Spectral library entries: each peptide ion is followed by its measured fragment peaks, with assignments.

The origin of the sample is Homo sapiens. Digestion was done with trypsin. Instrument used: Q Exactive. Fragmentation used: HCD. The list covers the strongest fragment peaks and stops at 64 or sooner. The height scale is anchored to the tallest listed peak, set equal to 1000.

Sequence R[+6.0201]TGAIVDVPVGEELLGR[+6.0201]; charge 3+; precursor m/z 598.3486
104.054=34
110.072=80
120.081=192
129.103=42
130.066=56
136.076=58
137.117=38
147.113=32
159.092=86
169.134=260 = VP-CO internal
170.061=67
173.129=35
181.140=49 = y1
183.150=35
187.145=58
197.129=111 = VP internal
199.181=213 = LL-CO internal
201.124=44
211.145=41
215.104=80 = VD internal
215.139=51
216.102=62
227.176=228 = LL internal
238.161=65 = y2
254.151=36 = PVG internal
284.125=68
288.135=46
299.103=51
302.697=39 = b6++
316.131=121
330.170=39
351.245=52 = y3
367.683=62
392.235=43 = b4
441.217=42
464.330=66 = y4
484.588=49
484.925=52
488.285=222 = y9++
505.320=194 = b5
521.259=39
593.373=77 = y5
604.392=52 = b6
618.437=34
646.440=42
647.434=50
677.852=35
678.360=52
718.405=36
719.416=1000 = b7
726.381=146
726.882=208
734.358=248
754.458=59
779.438=505 = y7
783.423=40
818.484=336 = b8
828.427=38
878.509=194 = y8
881.429=170
882.420=36
975.568=406 = y9
993.460=33
1010.472=55
ID confidence: near certain

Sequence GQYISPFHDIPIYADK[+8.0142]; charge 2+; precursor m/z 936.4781
110.072=98 = immonium H
129.066=53
136.076=307 = immonium Y
137.104=118
137.117=168 = y1-H2O
155.127=281 = y1
169.061=174 = b2-NH3
183.150=75 = IP-CO internal
186.088=1000 = b2
201.124=53 = IS internal
211.145=88 = IP internal
249.160=128 = YI-CO internal
252.145=49 = y2-H2O
253.094=63 = HD internal
270.155=351 = y2
273.120=60
277.155=70 = YI internal
304.130=77
341.191=341 = y3
349.151=763 = b3
364.187=109 = YIS internal
366.178=45 = HDI internal
374.209=60 = PIY internal
391.162=48
434.241=52 = a4
436.184=78
462.236=63 = b4
497.216=149 = PFHD internal
504.255=384 = y4
540.286=108 = y9++
549.270=68 = b5
560.273=79 = PIYAD internal
582.306=44
584.247=90
610.300=143 = PFHDI internal
662.347=147 = y11++
697.331=157
705.863=182 = y12++
714.393=672 = y6
762.402=47 = y13++
762.906=65 = y13++ 13C
820.436=43
827.478=143 = y7
843.936=72 = y14++
844.438=84 = y14++ 13C
942.505=137 = y8
1045.478=138 = b9
1079.563=122 = y9
1130.567=48 = a10
1141.555=44
1158.561=193 = b10
1159.563=202 = b10 13C
1226.636=49 = y10
1227.639=50 = y10 13C
1256.603=48
1323.687=280 = y11
1324.692=290 = y11 13C
1368.698=65 = b12
1369.704=104 = b12 13C
1410.720=244 = y12
1411.721=245 = y12 13C
1523.813=48 = y13
1524.813=54 = y13 13C
1532.761=67
ID confidence: near certain

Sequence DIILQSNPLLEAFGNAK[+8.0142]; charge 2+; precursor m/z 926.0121
101.072=178 = immonium Q
102.055=65 = immonium E
120.081=199 = immonium F
131.118=92
132.081=70
133.061=64
136.077=188
155.127=63 = y1
157.134=76
159.092=637
181.140=61
183.149=191 = PL-CO internal
199.181=140 = II-CO internal
201.124=540 = a2
211.145=145 = PL internal
213.088=61
227.176=159 = II internal
229.119=1000 = b2
242.151=228 = LQ internal
243.111=68 = GNA internal
244.109=121
298.177=101
302.115=118
319.141=142 = FGN internal
329.182=97 = LQS internal
331.139=195
337.189=65
338.135=112
342.203=982 = b3
355.199=114
355.237=75 = ILQ internal
397.229=289 = y4
410.170=71
453.273=90 = PLLE internal
455.289=289 = b4
463.193=105
484.245=69
513.281=143
523.259=62
524.309=74 = PLLEA internal
541.278=83
544.297=259 = y5
615.339=383 = y6
656.305=89
673.331=498
689.865=62 = y13-H2O++
744.380=286 = y7
857.460=208 = y8
858.448=76
913.456=65
915.452=70
1050.556=87
1051.577=86
1067.600=880 = y10
1081.503=63
1178.593=82
1181.651=255 = y11
1182.624=142
1268.682=444 = y12
1379.684=148
1396.739=186 = y13
1397.708=154
1509.771=135
1510.785=176
ID confidence: near certain

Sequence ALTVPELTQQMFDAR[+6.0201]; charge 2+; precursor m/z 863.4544
101.072=25 = immonium Q
110.072=22
120.081=34 = immonium F
136.076=35
149.065=31
149.078=36
155.117=23
157.134=127 = a2
169.134=19 = VP-CO internal
173.129=80 = TV-CO internal
181.140=36 = y1
183.113=25 = TV-H2O internal
185.129=219 = b2
197.129=40 = VP internal
199.108=46 = PE-CO internal
199.181=20
201.087=16
201.124=28 = TV internal
213.160=19
215.140=24 = LT internal
227.103=116 = PE internal
241.155=24
242.151=32
252.177=260 = y2
268.166=622 = b3-H2O
286.177=321 = b3
313.223=19
322.213=16
339.240=102
340.189=61 = PEL internal
357.250=21 = a4
367.237=180 = b4-H2O
385.247=19 = b4
423.227=20
441.240=22
514.269=32 = y4
515.265=15
569.292=17 = PELTQ internal
645.309=37 = y5
653.813=16
662.325=35 = y11-H2O++
671.223=15
671.333=211 = y11++
720.866=15 = y12++
773.383=50
899.537=20
901.426=74 = y7
902.418=16
1002.483=142 = y8
1090.475=36
1091.503=15
1115.565=94 = y9
1116.547=38
1244.615=51 = y10
1245.592=26
1323.621=23
1324.628=28 = y11-NH3
1340.631=31
1341.661=1000 = y11
1342.139=19
1440.703=27
1441.726=19
1541.774=20 = y13
1542.749=15
ID confidence: near certain